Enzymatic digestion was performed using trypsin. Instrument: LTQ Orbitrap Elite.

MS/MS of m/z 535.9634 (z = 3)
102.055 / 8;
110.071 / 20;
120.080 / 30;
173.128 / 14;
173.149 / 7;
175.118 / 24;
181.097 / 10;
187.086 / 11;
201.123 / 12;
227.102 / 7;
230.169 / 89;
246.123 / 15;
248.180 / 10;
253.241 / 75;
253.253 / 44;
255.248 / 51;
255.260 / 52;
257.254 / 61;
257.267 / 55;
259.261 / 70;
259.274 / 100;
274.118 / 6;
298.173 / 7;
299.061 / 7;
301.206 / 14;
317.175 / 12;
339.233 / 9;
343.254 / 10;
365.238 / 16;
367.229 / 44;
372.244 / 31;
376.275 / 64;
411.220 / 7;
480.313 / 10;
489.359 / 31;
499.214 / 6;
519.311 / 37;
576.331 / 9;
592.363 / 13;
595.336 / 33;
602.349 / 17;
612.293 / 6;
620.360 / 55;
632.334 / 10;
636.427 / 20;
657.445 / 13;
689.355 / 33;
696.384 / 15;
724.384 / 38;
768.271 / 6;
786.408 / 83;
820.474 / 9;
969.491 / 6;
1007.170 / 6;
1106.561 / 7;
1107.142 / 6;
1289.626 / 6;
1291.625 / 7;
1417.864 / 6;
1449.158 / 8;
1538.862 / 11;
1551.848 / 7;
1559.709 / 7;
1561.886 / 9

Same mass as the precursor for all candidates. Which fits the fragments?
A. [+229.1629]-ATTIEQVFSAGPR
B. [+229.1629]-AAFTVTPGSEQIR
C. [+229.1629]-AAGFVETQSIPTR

Selected: B, [+229.1629]-AAFTVTPGSEQIR. b and y ions with a match: 2 for A, 9 for B and 4 for C.

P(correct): 99%
Fragment ions: {"102.055": "immonium E", "120.080": "immonium F", "175.118": "y1", "230.169": "whole tag", "298.173": "int(VTP)", "301.206": "b1", "372.244": "b2", "499.214": "int(PGSEQ)", "519.311": "b3", "592.363": "a4", "602.349": "b4-18", "612.293": "int(PGSEQI)", "620.360": "b4", "632.334": "y5", "689.355": "y6", "786.408": "y7", "820.474": "b6", "969.491": "y9-17"}